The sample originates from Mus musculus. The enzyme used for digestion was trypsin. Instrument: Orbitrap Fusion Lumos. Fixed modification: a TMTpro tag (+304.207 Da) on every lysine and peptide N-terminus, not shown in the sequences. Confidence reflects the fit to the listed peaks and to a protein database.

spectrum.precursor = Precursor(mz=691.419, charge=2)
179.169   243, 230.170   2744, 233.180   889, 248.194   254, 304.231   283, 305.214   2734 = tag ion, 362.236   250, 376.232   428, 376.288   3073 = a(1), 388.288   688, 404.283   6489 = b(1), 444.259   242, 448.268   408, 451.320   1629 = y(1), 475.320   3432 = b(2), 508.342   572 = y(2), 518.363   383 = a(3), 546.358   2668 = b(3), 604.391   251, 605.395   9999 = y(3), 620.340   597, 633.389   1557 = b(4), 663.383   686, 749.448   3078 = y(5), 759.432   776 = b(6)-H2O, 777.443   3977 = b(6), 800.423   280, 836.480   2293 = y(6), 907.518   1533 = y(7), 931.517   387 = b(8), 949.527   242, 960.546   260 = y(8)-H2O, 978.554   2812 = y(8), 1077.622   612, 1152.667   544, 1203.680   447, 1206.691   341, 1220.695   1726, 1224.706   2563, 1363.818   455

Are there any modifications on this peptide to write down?
No, there is none to report.

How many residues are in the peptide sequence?
The peptide is 9 residues long.

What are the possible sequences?
- VAASGSPGK: very high, 99%

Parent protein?
Zinc finger CCCH-type antiviral protein 1 (Zc3hav1, Q3UPF5), residues 548 to 556.